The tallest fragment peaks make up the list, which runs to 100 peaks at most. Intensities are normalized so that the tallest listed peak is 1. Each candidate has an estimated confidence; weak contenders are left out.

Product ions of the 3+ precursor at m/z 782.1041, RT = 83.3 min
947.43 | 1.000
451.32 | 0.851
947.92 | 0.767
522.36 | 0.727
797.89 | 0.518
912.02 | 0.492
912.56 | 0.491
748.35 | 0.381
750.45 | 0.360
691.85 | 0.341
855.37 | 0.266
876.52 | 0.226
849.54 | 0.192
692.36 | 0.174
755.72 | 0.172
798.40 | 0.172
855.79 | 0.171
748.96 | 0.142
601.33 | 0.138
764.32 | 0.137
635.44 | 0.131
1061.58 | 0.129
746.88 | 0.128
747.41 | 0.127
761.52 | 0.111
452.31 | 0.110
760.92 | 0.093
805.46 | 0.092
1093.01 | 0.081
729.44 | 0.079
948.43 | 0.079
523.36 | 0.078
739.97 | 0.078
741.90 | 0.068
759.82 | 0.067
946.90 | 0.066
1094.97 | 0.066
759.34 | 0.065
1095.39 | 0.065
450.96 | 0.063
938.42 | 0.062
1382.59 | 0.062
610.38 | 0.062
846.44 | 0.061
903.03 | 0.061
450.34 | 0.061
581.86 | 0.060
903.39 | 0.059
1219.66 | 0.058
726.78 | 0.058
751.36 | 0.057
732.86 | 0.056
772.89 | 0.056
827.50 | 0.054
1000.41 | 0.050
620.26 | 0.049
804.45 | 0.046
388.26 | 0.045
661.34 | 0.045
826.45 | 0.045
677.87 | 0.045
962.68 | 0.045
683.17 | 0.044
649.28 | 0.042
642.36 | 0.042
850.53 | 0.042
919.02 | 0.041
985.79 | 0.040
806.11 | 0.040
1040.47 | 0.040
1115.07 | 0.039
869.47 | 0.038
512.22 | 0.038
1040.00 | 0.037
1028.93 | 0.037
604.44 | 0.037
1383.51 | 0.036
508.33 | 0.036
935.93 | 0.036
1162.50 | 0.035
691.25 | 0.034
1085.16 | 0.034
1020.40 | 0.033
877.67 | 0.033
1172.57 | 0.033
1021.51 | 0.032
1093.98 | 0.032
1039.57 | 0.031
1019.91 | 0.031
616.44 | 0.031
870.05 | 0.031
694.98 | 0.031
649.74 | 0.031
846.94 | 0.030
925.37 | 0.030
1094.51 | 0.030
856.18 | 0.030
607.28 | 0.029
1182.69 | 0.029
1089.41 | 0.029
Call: (+304.21)-SNADLAGQTGYLVDLAK(+304.21) - secure, 99%
Monoisotopic mass: 2343.2931 Da; Precursor mass error: -1.1 ppm; Species: Streptomyces formicae; Observed mass: 2343.290 Da; Order not shown by the fragments: S1-D4, G7-Q8
Peak labels:
451.32 → y(1)
452.31 → y(1) iso1
522.36 → y(2)
523.36 → y(2) iso1
581.86 → b(9)++
601.33 → b(10)-H2O++
635.44 → y(3)
642.36 → y(9)++
691.85 → b(11)++
692.36 → b(4)
748.35 → b(12)++
750.45 → y(4)
751.36 → y(4) iso1
761.52 → y(12)-H2O++
797.89 → b(13)++
805.46 → b(5)
849.54 → y(5)
850.53 → y(5) iso1
855.37 → b(14)++
876.52 → b(6)
877.67 → b(6) iso1
912.02 → b(15)++
947.43 → b(16)++
962.68 → y(6)
1061.58 → b(8)
1182.69 → y(8)
1219.66 → b(10)

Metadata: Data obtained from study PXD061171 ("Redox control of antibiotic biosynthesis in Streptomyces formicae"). Organism: Streptomyces formicae. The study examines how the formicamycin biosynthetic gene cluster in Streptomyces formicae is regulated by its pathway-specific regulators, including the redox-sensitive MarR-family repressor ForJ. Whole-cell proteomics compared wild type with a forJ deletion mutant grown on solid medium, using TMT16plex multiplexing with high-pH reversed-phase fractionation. The sample: material: whole-cell biomass; medium: SFM agar; time: 5 days growth. enzyme=trypsin. Data were collected with CID fragmentation on Orbitrap Eclipse. Fragment tolerance: 0.5 m/z.